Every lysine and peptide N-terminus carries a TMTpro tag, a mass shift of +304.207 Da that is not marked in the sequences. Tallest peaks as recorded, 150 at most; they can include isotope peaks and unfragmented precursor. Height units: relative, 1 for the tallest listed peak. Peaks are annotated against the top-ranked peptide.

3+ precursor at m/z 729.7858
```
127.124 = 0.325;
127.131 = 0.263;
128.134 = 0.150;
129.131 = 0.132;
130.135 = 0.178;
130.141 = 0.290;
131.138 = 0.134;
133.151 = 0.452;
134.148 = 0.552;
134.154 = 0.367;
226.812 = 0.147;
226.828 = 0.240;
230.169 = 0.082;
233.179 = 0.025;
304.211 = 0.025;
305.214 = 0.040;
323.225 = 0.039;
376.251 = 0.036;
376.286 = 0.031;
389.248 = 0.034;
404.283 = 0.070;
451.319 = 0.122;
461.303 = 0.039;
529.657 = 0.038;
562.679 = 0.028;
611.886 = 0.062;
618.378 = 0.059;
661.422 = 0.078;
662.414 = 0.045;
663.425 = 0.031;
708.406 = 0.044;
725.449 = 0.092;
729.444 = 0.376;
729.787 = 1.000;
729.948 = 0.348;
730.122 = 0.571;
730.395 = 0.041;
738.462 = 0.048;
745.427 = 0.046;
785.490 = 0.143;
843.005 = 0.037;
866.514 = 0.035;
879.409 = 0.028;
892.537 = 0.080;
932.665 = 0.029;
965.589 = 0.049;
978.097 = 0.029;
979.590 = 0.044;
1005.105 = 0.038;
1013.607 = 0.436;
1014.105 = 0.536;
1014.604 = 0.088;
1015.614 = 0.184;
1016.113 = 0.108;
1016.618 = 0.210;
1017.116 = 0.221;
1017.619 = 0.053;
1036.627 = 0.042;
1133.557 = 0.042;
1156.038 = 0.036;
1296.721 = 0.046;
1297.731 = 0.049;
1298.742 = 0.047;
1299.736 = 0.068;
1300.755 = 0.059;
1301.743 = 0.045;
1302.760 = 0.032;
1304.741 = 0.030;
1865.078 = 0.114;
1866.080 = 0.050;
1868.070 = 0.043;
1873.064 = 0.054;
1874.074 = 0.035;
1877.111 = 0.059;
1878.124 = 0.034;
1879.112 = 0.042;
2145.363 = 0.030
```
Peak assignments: {"389.248": "y3", "738.462": "y6", "866.514": "y7", "965.589": "y8", "1036.627": "y9", "785.490": "y11^2", "843.005": "y12^2", "892.537": "y13^2", "404.283": "b1", "618.378": "b3", "611.886": "b6^2", "661.422": "b7^2", "725.449": "b8^2", "376.286": "a1", "729.787": "precursor^3", "305.214": "tag ion", "127.124": "reporter", "127.131": "reporter", "128.134": "reporter", "129.131": "reporter", "130.135": "reporter", "130.141": "reporter", "131.138": "reporter", "133.151": "reporter", "134.148": "reporter", "134.154": "reporter", "730.122": "precursor^3 iso1"}
Leading candidate: VVDKTAVQHVILTR (near certain, 99%)
PTMs: only the fixed ones
Precursor error: -1.8 ppm
Explained intensity: 53%
Cleavages seen: 8 of 13
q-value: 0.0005
Residues the ladder does not order: K4-T5, H9-I11, L12-R14

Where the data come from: Proteolytic enzyme: trypsin. The instrument in this experiment was Orbitrap Fusion Lumos.